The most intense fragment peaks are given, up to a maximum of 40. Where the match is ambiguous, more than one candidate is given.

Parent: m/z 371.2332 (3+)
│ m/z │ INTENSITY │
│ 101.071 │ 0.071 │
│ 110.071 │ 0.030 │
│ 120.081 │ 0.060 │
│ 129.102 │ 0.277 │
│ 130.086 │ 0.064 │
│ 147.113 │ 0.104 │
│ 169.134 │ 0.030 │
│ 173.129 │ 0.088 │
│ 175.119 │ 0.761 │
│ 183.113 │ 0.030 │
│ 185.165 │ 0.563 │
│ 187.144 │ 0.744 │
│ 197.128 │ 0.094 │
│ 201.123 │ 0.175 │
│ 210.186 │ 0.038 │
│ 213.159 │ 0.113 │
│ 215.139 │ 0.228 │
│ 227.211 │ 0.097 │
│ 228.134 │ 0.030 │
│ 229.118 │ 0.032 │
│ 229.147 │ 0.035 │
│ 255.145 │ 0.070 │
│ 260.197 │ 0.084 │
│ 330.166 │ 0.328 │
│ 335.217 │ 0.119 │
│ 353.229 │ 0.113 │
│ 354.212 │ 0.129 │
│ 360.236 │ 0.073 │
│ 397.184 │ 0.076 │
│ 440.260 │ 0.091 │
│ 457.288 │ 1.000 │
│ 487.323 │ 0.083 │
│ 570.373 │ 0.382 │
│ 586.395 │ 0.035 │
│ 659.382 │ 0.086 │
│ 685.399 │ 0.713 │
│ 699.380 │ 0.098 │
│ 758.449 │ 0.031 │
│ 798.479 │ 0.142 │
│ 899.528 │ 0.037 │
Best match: IVTLDIPGKR, confident, 99%
Calculated monoisotopic mass: 1110.6761 Da
Explained intensity: 77%
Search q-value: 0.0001
Protein: Ribosomal RNA large subunit methyltransferase H (rlmH, Q9KTF1)
Organism: Vibrio cholerae
Measured neutral mass: 1110.678 Da
Peak labels: y4 at 457.288; y1 at 175.119; internal TL-28 at 187.144; y6 at 685.399; a2 at 185.165; y5 at 570.373; internal TLD at 330.166; internal TL at 215.139; internal VT at 201.123; y7 at 798.479; b2 at 213.159; internal TL-18 at 197.128; y4-17 at 440.260; internal VT-28 at 173.129; y3 at 360.236; y8 at 899.528; y4(2+) at 229.147; internal LD at 229.118; internal VT-18 at 183.113

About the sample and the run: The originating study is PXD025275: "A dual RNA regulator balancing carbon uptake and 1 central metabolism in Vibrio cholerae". The analysed material came from Vibrio cholerae O1 biovar El Tor str. N16961. The digestion used trypsin. How were the spectra acquired? On Q Exactive Plus, using HCD.